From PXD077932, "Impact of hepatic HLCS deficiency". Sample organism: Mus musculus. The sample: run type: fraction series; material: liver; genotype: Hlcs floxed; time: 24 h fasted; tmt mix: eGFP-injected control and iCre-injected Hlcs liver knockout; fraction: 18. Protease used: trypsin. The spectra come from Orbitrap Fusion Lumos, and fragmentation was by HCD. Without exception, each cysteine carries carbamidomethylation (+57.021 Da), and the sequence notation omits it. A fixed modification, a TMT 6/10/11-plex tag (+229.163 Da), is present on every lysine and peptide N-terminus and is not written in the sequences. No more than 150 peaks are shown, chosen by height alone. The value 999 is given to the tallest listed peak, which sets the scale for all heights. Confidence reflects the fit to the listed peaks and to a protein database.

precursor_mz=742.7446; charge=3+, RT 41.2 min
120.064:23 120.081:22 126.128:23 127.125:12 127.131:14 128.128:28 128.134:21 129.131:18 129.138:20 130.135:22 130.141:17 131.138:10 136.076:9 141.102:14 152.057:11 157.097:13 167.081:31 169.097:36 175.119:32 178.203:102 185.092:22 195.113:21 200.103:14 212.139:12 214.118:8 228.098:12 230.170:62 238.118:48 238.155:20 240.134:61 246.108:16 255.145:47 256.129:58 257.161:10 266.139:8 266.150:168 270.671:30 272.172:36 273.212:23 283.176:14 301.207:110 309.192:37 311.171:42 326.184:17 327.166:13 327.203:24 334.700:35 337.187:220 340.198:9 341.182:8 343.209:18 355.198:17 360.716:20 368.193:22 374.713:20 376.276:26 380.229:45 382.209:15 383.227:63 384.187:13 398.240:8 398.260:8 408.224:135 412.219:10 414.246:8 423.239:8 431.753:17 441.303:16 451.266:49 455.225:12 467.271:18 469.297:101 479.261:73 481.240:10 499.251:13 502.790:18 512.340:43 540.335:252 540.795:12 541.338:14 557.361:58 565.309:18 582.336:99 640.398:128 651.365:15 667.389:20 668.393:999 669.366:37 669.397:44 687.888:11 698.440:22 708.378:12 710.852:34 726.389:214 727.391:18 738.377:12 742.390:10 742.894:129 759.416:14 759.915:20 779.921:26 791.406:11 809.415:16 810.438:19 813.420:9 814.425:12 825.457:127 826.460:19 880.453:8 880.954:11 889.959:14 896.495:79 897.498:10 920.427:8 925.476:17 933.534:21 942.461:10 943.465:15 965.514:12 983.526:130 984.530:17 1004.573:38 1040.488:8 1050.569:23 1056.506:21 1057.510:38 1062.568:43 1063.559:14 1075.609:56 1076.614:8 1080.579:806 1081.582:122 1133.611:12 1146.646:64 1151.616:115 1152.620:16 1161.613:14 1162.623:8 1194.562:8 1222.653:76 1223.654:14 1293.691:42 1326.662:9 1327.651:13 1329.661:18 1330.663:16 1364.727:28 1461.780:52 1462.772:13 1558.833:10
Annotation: y1 +R = 175.119, y2 +P = 272.172, y3 +A = 343.209, y4 +A = 414.246, y6 +PA = 582.336, y7 +S = 669.366, y8 +G = 726.389, y9 +V = 825.457, y10 +A = 896.495, y11 +S = 983.526, y12 +P = 1080.579, y12^2 = 540.795, y13 +A = 1151.616, y14 +A = 1222.653, y15 +A = 1293.691, y16 +A = 1364.727, y17 +P = 1461.780, y18 +P = 1558.833, y18^2 = 779.921, b1 +A = 301.207, b2 +P = 398.260, b3 +A = 469.297, b4 +A = 540.335, b5 +Q = 668.393, b8 +PPA = 933.534, b9 +A = 1004.573, b10 +A = 1075.609, b11 +A = 1146.646, y2-NH3 = 255.145, y3-NH3 = 326.184, y6-NH3 = 565.309, y8-H2O = 708.378, y11-H2O = 965.514, y12-H2O = 1062.568, y13-H2O = 1133.611, b5-NH3 = 651.365, a1 = 273.212, a3 = 441.303, a4 = 512.340, a5 = 640.398, internal PA-CO = 141.102, internal VG = 157.097, internal PS-H2O = 167.081, internal PA = 169.097, internal PS = 185.092, internal PP = 195.113, internal AQ = 200.103, internal AAA = 214.118, internal APS-H2O = 238.118, internal PAA = 240.134, internal APS = 256.129, internal PPA = 266.150, internal PAAA = 311.171, internal AAPS = 327.166, internal PPAA = 337.187, internal VGSP = 341.182, internal PSAV = 355.198, internal PAAQ = 368.193, internal PAAAA = 382.209, internal PPAAA = 408.224, internal PSAVG = 412.219, internal PPAAAA = 479.261, internal PSAVGS = 499.251, cleaved tag = 230.170, reporter ion = 126.128, reporter ion = 127.125, reporter ion = 127.131, reporter ion = 128.128, reporter ion = 128.134, reporter ion = 129.131, reporter ion = 129.138, reporter ion = 130.135, reporter ion = 130.141, reporter ion = 131.138, b4 M+1 = 541.338, b5 M+1 = 669.397, y8 M+1 = 727.391, y9 M+1 = 826.460, y10 M+1 = 897.498, y11 M+1 = 984.530, b10 M+1 = 1076.614, y12 M+1 = 1081.582, y13 M+1 = 1152.620, y14 M+1 = 1223.654, y17 M+1 = 1462.772
Possible peptides:
1) APAAQPPAAAAPSAVGSPAAAPR (99%)
Modified residues: only the fixed ones | Formula: C95[13C]4H161N28[15N]O29 | Precursor error: +0.0 ppm | Intensity explained: 80% | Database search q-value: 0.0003